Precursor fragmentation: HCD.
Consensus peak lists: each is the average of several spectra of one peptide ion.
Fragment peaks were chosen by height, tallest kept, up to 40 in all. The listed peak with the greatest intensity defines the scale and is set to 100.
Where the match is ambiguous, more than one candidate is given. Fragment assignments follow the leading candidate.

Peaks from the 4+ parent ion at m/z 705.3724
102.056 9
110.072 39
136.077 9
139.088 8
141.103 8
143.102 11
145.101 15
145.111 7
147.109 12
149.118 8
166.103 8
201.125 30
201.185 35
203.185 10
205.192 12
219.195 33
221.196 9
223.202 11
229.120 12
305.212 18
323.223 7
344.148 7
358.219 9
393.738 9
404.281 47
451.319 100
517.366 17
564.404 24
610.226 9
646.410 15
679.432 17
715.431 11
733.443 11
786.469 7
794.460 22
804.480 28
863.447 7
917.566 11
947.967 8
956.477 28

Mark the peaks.
451.319 y1, 404.281 b1, 110.072 immonium H, 201.125 int(DI-CO), 956.477 b16^2, 804.480 b5, 564.404 y2, 794.460 y4, 305.212 whole tag, 517.366 b2, 679.432 y3, 646.410 b3, 229.120 int(DI), 733.443 b4, 715.431 b4-H2O, 917.566 b6, 102.056 immonium E, 947.967 b16-NH3^2, 786.469 b5-H2O, 863.447 b14^2, 344.148 int(DID)

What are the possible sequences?
(+304.21)-VLESAIANAEHNDGADIDDLK(+304.21)
Match probability: 99%